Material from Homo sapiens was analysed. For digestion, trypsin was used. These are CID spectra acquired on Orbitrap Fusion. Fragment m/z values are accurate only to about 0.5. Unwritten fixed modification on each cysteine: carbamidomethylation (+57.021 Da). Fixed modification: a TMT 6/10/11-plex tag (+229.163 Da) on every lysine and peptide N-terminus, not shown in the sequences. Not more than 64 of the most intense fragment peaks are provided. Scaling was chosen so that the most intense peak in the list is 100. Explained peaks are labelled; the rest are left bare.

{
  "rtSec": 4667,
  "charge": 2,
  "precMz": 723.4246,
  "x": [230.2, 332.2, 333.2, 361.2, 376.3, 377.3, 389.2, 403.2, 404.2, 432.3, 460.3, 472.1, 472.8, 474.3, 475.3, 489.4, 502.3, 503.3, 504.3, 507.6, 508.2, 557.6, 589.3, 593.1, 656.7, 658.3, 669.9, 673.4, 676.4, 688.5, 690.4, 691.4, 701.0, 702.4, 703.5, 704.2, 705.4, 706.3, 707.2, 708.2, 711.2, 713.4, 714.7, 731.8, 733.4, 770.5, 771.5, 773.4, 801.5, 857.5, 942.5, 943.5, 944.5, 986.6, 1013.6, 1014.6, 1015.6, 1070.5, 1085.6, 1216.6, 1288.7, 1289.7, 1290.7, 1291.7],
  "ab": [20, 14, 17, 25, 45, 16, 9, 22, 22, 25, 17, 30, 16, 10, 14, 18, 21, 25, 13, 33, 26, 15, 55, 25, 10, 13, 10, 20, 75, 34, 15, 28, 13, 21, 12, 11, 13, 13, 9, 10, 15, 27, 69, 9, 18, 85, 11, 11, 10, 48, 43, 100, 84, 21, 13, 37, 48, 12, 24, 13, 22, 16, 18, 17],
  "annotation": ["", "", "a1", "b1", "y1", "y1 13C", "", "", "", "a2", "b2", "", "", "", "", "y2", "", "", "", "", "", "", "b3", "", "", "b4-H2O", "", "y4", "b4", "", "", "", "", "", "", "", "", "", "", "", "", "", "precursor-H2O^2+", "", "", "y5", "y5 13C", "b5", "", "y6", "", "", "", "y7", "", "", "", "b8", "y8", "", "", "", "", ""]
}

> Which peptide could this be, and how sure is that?
MVESPPSLK 0.99